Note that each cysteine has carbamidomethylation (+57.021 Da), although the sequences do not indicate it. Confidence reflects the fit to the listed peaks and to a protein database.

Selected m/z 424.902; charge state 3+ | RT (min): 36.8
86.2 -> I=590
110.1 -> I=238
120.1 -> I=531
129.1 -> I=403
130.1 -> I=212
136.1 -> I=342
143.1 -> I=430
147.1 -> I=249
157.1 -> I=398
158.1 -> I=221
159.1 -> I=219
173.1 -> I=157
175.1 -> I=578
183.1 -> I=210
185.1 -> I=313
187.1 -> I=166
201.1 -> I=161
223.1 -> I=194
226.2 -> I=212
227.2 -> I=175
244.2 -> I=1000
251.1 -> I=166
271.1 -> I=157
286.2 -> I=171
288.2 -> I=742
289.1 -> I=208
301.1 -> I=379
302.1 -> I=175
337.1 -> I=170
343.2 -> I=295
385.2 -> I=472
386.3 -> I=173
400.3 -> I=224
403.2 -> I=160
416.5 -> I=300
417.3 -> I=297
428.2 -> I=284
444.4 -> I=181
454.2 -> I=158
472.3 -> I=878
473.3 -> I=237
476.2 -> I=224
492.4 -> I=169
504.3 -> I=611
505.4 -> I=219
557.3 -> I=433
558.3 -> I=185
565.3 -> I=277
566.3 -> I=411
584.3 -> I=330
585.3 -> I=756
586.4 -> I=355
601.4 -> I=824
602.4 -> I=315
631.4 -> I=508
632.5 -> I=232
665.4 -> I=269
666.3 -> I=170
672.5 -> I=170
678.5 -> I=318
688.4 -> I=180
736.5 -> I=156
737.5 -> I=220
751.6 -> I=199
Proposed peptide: RLDSLSPSELR
ID confidence: near certain, 99%
Calculated mass: 1271.6834 Da
Explained intensity: 42%
Cleavages seen: 6 of 10
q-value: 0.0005
Organism: Toxoplasma gondii
Measured neutral mass: 1271.684 Da
Residues the ladder does not order: R1-S4, S8-E9
Ions assigned: imm. L/I (86.2), a1 (129.1), y1-H2O (157.1), y1 (175.1), y2-NH3 (271.1), y2 (288.2), y5++ (301.1), b6++ (337.1), b3 or b7++ (385.2), b4-H2O (454.2), b4 (472.3), b4 13C (473.3), y4 (504.3), y4 13C (505.4), b5 (585.3), b5 13C (586.4), y5 (601.4), y5 13C (602.4), b6 (672.5), y6 (688.4)

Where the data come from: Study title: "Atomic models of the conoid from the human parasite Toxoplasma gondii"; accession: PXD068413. The sample was sourced from Toxoplasma gondii. The enzyme used for digestion was trypsin. Data were collected on Orbitrap Eclipse. MS2 resolution: low (0.5 m/z tolerance).